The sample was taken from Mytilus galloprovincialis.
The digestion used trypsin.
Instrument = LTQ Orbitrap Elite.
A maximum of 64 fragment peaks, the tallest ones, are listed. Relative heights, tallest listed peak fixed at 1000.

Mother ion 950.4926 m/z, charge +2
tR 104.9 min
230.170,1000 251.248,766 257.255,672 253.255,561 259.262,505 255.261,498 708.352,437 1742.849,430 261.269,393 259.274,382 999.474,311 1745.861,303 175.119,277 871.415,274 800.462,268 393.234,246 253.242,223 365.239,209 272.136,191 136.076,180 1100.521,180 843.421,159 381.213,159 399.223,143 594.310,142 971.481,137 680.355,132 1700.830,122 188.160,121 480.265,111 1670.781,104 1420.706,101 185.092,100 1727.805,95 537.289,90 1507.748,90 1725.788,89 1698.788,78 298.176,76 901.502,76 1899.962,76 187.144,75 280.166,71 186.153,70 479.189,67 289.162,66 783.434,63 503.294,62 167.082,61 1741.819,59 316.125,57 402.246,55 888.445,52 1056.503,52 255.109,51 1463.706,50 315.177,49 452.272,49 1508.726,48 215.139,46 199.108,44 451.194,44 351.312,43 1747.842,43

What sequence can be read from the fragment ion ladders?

The 2+ precursor at m/z 950.4926 corresponds to a neutral mass of 1898.971 Da.

y series (read from the C-terminus; start 19.018, water plus a proton):
y1 175.119: +156.101 = R
y2 289.162: +114.043 = N
y3 402.246: +113.084 = L/I
y4 503.294: +101.048 = T
y ion 800.462: +297.168 = an unassigned stretch
y ion 901.502: +101.040 = T
y ion 1420.706: +519.204 = an unassigned stretch
y ion 1507.748: +87.042 = S
Step from the last y ion to MH+: 392.23 = Y with the terminal +229.16

b ladder, read from the N-terminal end, beginning with a proton (1.007):
b1 393.234: +392.227 = Y with the terminal +229.16
b2 480.265: +87.031 = S
b3 537.289: +57.024 = G
b4 594.310: +57.021 = G
b5 708.352: +114.042 = N
b6 871.415: +163.063 = Y
b7 999.474: +128.059 = Q
b8 1100.521: +101.047 = T

That gives [+229.1629]-YSGGNYQT[gap 297.168]TLNR; these steps do not settle the rest. L stands for leucine or isoleucine, which have the same mass.

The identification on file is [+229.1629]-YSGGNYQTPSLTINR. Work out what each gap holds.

PSL accounts for the 297.168 gap (calc. 297.169).
Its calculated mass is 1898.969 Da, and the precursor gives 1898.971.

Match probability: 0.99
Matched peaks: 136.08 [Y immonium], 175.12 [y1], 230.17 [cleaved tag], 272.14 [y2-NH3], 280.17 [int. PSL-H2O], 289.16 [y2], 298.18 [int. PSL], 316.13 [int. SGGN], 365.24 [a1], 393.23 [b1], 399.22 [int. TPSL], 402.25 [y3], 452.27 [a2], 480.27 [b2], 503.29 [y4], 537.29 [b3], 594.31 [b4], 680.36 [a5], 708.35 [b5], 783.43 [y7-NH3], 800.46 [y7], 843.42 [a6], 871.42 [b6], 901.50 [y8], 971.48 [a7], 999.47 [b7], 1100.52 [b8], 1420.71 [y13], 1507.75 [y14]